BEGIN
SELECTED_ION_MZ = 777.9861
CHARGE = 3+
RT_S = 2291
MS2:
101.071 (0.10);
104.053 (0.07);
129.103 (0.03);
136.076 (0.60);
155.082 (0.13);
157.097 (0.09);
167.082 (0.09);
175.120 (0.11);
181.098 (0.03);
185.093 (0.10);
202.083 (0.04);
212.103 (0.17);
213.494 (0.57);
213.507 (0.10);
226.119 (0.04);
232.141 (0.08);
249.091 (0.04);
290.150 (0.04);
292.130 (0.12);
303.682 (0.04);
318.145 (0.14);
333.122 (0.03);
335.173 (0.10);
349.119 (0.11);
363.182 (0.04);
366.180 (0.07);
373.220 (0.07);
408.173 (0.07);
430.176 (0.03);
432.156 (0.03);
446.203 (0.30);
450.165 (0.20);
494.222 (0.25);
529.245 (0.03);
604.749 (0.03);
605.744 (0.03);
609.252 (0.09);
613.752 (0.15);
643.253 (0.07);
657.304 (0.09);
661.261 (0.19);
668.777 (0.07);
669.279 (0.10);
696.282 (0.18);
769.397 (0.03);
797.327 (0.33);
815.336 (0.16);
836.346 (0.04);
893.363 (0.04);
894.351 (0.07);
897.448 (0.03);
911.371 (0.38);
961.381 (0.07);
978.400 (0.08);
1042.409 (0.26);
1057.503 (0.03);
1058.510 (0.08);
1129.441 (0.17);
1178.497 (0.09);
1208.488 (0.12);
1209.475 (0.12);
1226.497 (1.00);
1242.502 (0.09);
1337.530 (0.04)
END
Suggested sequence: NSM[+15.9949]TPNPGYQPSMNTSDMMGR (99%)
Molecular formula: C92H146N28O35S4
Theoretical neutral mass: 2330.9388 Da
Error: -1.0 ppm
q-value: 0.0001
Protein match: AT-rich interactive domain-containing protein 1A (ARID1A, O14497)
Residues: 1203-1223
Observed mass: 2330.936 Da
Peak identities: 101.071 [Q immonium], 104.053 [M immonium], 136.076 [Y immonium], 155.082 [internal PG], 157.097 [internal PS-CO], 167.082 [internal PS-H2O], 175.120 [y1+], 185.093 [internal PS], 202.083 [b2+], 212.103 [internal PN], 226.119 [internal QP], 232.141 [y2+], 249.091 [internal M[+15.9949]T], 292.130 [internal YQ], 318.145 [internal PGY], 333.122 [internal SMN], 349.119 [b3+], 363.182 [y3+], 366.180 [internal PNPG], 430.176 [internal PSMN], 432.156 [b4-H2O+], 446.203 [internal PGYQ], 450.165 [b4+], 494.222 [y4+], 529.245 [internal PNPGY], 604.749 [y11-H2O++], 609.252 [y5+], 613.752 [y11++], 643.253 [b6-H2O+], 657.304 [internal PNPGYQ], 661.261 [b6+], 668.777 [y12-H2O++], 669.279 [y12-H2O++ isotope], 696.282 [y6+], 797.327 [y7+], 815.336 [b8+], 836.346 [y15++], 893.363 [y16++], 894.351 [y8-NH3+], 911.371 [y8+], 961.381 [b9-NH3+], 978.400 [b9+], 1042.409 [y9+], 1129.441 [y10+], 1208.488 [y11-H2O+], 1209.475 [y11-NH3+], 1226.497 [y11+], 1337.530 [y12-NH3+]

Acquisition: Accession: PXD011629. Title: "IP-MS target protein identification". Monoclonal antibodies were used to immunoprecipitate their target proteins from cell culture extracts, maize or zebrafish tissue lysates. The specific bands, identified by comparison with a negative antibody control on SDS-PAGE and Western blot, were excised and analysed by LC-MS/MS to identify the antigen. Antibody cross-linked to CNBr-activated Sepharose 4B, pull-down from membrane or nuclear extracts; target band excised from Coomassie-stained SDS-PAGE, in-gel digested; LC-MS/MS on Q Exactive or LTQ Orbitrap Velos. The sample: material: SDS-PAGE gel band of immunoprecipitate; treatment: immunoprecipitation with monoclonal antibody; extract: antibody pull-down, in-gel digest. For digestion, trypsin was used. Tandem mass spectra were obtained by HCD.